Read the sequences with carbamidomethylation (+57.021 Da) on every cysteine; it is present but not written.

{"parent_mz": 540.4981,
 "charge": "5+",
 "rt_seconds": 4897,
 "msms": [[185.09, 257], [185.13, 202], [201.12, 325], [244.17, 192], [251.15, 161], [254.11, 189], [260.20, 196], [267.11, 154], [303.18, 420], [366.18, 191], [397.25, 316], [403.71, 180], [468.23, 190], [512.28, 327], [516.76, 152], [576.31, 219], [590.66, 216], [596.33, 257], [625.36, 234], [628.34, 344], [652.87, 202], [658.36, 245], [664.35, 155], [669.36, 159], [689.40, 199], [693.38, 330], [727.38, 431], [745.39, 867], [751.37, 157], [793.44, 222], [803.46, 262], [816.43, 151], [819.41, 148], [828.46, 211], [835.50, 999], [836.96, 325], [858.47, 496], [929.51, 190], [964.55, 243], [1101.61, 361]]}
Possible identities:
1. MGIKDISIAPSSIANVHEPLIDHIK: 99%
PTMs: none; Elemental formula: C120H200N32O36S; Matched intensity: 70%; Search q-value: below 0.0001; Source protein: Citrate lyase alpha chain (citF, A0AAX1K3X1); Taxon: Streptococcus mutans; Precursor neutral mass: 2697.454 Da; Residues the ladder does not order: M1-I6, S12-I13, A14-V16, P19-L20, I24-K25
Annotation:
mz,ion
835.50,y7
745.39,b7
858.47,b8
727.38,b7-H2O
1101.61,y9
693.38,y12 2+
512.28,y4
201.12,int IS
836.96,y15 2+
397.25,y3
185.09,int PS
658.36,b6
964.55,y8
625.36,y5
793.44,y14 2+
576.31,int PLIDH
590.66,y16 3+
185.13,int IA
689.40,int PLIDHI
260.20,y2
366.18,int VHE
929.51,b9
251.15,int HI
267.11,int HE

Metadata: Organism of origin: Streptococcus mutans serotype C. The sample: material: cytoplasmic membrane; medium: Terleckyj defined medium; genotype: wild type. Digestion of the proteins employed trypsin. Instrument of acquisition: Q Exactive HF.